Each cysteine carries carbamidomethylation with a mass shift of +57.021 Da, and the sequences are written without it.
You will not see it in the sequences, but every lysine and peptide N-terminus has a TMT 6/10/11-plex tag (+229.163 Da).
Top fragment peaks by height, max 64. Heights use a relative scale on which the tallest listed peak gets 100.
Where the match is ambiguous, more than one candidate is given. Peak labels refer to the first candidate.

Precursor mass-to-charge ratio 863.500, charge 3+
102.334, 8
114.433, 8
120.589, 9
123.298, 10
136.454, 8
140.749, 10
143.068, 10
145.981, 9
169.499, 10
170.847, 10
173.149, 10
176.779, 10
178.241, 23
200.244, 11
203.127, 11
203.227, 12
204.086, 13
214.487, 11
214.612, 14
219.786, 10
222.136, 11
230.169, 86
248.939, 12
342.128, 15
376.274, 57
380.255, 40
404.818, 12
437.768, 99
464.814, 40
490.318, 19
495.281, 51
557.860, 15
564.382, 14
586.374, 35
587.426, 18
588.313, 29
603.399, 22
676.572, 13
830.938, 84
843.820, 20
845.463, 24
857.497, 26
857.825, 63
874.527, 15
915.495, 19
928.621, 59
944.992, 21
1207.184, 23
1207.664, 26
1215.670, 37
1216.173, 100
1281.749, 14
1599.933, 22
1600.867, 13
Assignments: y1 = 376.274, y2 = 490.318, y3 = 603.399, y4 2+ = 380.255, y5 = 874.527, y5 2+ = 437.768, y6 2+ = 495.281, y8 2+ = 588.313, y13 2+ = 830.938, y15 2+ = 944.992, b1 = 587.426, b4 = 928.621, b4 2+ = 464.814, b6 2+ = 557.860, b7 2+ = 586.374, b11 = 1599.933, b13 2+ = 915.495, precursor-H2O 3+ = 857.497, precursor-NH3 3+ = 857.825, cleaved tag = 230.169
First choice: KILDSVGIEADDDRLNK
Chance of being right: 0.99
Could also be: none
Calculated mass: 2587.4790 Da
Intensity explained: 60%
From protein: Large ribosomal subunit protein P2 (RPLP2, A0ABI7W5F3)
Neutral mass: 2587.478 Da
Residues the ladder does not order: L3-D4, S5-V6, I8-E9, A10-D11

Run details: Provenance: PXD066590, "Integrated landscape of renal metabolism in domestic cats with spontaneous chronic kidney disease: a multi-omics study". The sample was prepared from Felis catus. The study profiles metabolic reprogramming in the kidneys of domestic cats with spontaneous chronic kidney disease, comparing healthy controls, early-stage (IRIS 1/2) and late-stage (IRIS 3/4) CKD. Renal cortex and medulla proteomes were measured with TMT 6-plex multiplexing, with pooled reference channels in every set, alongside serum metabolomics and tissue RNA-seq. Sample details: material: kidney cortex. The enzyme used for digestion was trypsin. These spectra were measured on Orbitrap Fusion Lumos.